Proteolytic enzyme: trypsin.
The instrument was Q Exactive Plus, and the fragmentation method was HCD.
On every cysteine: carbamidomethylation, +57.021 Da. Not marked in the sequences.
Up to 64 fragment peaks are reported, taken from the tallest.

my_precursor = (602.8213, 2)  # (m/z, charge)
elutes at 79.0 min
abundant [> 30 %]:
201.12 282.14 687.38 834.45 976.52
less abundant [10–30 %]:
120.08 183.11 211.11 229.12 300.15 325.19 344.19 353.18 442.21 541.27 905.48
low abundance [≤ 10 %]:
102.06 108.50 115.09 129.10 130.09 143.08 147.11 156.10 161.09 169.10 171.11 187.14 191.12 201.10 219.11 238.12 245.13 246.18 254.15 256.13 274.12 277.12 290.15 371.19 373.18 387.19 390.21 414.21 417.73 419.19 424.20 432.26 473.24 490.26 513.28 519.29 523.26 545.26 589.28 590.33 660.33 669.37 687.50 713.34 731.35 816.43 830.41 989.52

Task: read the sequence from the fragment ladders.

The neutral mass of the precursor (m/z 602.8213, 2+) is 1203.628 Da.

y ions read from the C-terminal end; the starting point is water plus a proton (19.018):
y1 147.11: +128.09 = K
y2 246.18: +99.07 = V
y3 432.26: +186.08 = W
y4 519.29: +87.03 = S
y5 590.33: +71.04 = A
y6 687.38: +97.05 = P
y7 834.45: +147.07 = F
y8 905.48: +71.03 = A
y9 976.52: +71.04 = A
Interval from the last y ion to the full peptide (MH+): 228.12 = a gap that could be D + L/I, or E + V

Here is the b series, read from the N-terminus and starting from a proton (1.007):
b2 229.12: +228.11 = a gap that could be D + L/I, or E + V, or M + P
b3 300.15: +71.03 = A
b4 371.19: +71.04 = A

From these steps alone: (228.11 Da)AAFPASWVK.

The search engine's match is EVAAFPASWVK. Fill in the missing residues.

228.11 = EV (calculated 228.111)
Total: 1203.629 Da calculated, 1203.628 Da from the precursor.

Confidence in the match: almost certain, 99%
Ions assigned: {"102.06": "a1", "115.09": "int. AA-28", "120.08": "imm(F)", "129.10": "y1-18", "130.09": "y1-17", "143.08": "int. AA", "147.11": "y1", "169.10": "int. PA", "171.11": "int. VA", "191.12": "int. AF-28", "201.12": "a2", "211.11": "b2-18", "219.11": "int. AF", "229.12": "b2", "238.12": "int. PAS-18", "245.13": "int. FP", "246.18": "y2", "256.13": "int. PAS", "274.12": "int. SW", "282.14": "b3-18", "290.15": "int. AAF", "300.15": "b3", "344.19": "y6^2+", "353.18": "b4-18", "371.19": "b4", "373.18": "int. SWV", "417.73": "y7^2+", "432.26": "y3", "442.21": "int. PASW", "519.29": "y4", "541.27": "int. PASWV", "590.33": "y5", "669.37": "y6-18", "687.38": "y6", "816.43": "y7-18", "834.45": "y7", "905.48": "y8", "976.52": "y9"}